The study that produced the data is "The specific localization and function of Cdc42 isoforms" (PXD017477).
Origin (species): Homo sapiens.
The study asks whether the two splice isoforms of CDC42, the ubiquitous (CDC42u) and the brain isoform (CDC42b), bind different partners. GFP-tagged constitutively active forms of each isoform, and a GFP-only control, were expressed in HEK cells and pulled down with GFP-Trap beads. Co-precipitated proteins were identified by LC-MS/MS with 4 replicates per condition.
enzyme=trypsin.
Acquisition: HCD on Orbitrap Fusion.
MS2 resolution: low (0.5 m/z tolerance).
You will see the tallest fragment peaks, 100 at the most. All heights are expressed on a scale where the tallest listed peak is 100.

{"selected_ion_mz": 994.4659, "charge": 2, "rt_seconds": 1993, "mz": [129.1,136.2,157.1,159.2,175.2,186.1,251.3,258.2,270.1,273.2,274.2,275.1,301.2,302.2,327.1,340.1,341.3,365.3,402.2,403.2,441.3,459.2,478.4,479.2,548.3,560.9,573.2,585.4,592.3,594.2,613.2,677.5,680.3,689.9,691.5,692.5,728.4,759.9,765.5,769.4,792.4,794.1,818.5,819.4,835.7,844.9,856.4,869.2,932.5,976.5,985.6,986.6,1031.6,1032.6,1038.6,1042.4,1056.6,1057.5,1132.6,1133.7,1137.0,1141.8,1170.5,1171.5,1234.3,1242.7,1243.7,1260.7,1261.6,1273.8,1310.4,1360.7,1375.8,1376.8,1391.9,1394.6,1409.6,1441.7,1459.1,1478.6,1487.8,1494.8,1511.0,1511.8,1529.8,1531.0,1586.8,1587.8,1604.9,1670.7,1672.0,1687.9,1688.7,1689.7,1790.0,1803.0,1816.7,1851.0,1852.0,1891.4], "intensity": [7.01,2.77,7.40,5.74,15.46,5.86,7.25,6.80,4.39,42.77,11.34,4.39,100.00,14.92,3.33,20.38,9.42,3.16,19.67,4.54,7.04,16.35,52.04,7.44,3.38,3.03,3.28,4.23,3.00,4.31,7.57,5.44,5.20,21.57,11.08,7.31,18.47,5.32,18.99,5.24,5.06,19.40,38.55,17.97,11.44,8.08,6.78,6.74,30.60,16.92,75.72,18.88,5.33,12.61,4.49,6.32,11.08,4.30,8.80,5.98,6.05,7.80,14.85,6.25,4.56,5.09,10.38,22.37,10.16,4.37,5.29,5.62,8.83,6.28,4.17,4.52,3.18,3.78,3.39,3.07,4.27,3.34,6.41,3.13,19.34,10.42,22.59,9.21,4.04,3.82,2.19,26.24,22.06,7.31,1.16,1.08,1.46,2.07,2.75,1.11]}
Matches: {"HYTGPGDQTVNPQN(+0.98)GFVR": "85%", "HYTGPGDQTVNPQ(+0.98)NGFVR": "10%"}
The peaks do not settle the modification site.
Elemental formula: C86H126N26O29
Calculated mass: 1986.9184 Da
Precursor mass error: -0.6 ppm
Backbone bonds with an ion: 13 of 17
Marked peaks for the first candidate: 136.2 immonium Y | 157.1 y1-H2O+ | 175.2 y1+ | 273.2 a2+ | 274.2 y2+ | 301.2 b2+ | 402.2 b3+ | 441.3 b4-H2O+ | 459.2 b4+ | 478.4 y4+ | 479.2 y4+ 13C | 585.4 a6+ | 613.2 b6+ | 728.4 b7+ | 765.5 y14++ | 794.1 y15++ | 818.5 y7+ | 819.4 y7+ 13C | 844.9 y16++ | 856.4 b8+ | 932.5 y8+ | 985.6 p-H2O++ | 1031.6 y9+ | 1038.6 b10-H2O+ | 1056.6 b10+ | 1057.5 b10+ 13C | 1132.6 y10+ | 1133.7 y10+ 13C | 1170.5 b11+ | 1171.5 b11+ 13C | 1242.7 y11-H2O+ | 1243.7 y11-NH3+ | 1260.7 y11+ | 1261.6 y11+ 13C | 1375.8 y12+ | 1376.8 y12+ 13C | 1529.8 y14+ | 1531.0 y14+ 13C | 1586.8 y15+ | 1587.8 y15+ 13C | 1670.7 y16-NH3+ | 1687.9 y16+ | 1688.7 y16+ 13C | 1851.0 y17+ | 1852.0 y17+ 13C